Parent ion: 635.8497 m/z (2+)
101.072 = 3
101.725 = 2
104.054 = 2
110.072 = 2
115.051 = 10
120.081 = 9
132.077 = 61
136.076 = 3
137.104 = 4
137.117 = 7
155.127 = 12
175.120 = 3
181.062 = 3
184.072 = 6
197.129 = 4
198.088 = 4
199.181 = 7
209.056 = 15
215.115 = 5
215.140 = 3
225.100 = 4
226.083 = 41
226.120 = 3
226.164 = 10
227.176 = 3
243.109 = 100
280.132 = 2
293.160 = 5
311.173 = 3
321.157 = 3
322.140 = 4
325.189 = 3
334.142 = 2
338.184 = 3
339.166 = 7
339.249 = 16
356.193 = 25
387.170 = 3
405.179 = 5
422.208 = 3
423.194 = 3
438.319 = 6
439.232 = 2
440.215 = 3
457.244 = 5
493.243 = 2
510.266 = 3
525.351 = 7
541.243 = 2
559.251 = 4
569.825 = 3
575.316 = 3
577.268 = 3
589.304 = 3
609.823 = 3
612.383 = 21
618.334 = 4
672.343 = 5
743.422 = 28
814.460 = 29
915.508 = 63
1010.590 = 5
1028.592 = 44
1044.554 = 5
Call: NQLTAMSSVLAK[Label:13C(6)15N(2)], 99%
Formula: C47[13C]6H95N13[15N]2O18S
Precursor mass error: +0.5 ppm
Matched intensity: 70%
Protein: Eukaryotic translation initiation factor 3 subunit A (EIF3A, Q14152)
Measured neutral mass: 1269.685 Da
Residues whose order the peaks leave open: N1-Q2
Peak identities:
imm Q	101.072
imm M	104.054
y1-H2O	137.117
y1	155.127
int LT-H2O	197.129
a2	215.115
int LT	215.140
b2-H2O	225.100
b2-NH3	226.083
y2	226.164
b2	243.109
b3-H2O	338.184
b3-NH3	339.166
y3	339.249
b3	356.193
int MSSV	405.179
y4	438.319
b4-H2O	439.232
b4-NH3	440.215
b4	457.244
b5-H2O	510.266
y5	525.351
y11-H2O++	569.825
y6	612.383
y7	743.422
y8	814.460
y9	915.508
y10-H2O	1010.590
y10	1028.592

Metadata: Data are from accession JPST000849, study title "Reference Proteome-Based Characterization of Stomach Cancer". The sample was obtained from Homo sapiens. Gastric cancer cell lysates mixed with a heavy SILAC-labelled reference proteome, digested, peptides fractionated, and fractions analysed by LC-MS/MS on a Q Exactive. Conditions of this sample: strain: SNU-1; material: cells; health: stomach cancer; fraction: fraction 7. Proteolytic enzyme: trypsin. These are HCD spectra acquired on Q Exactive.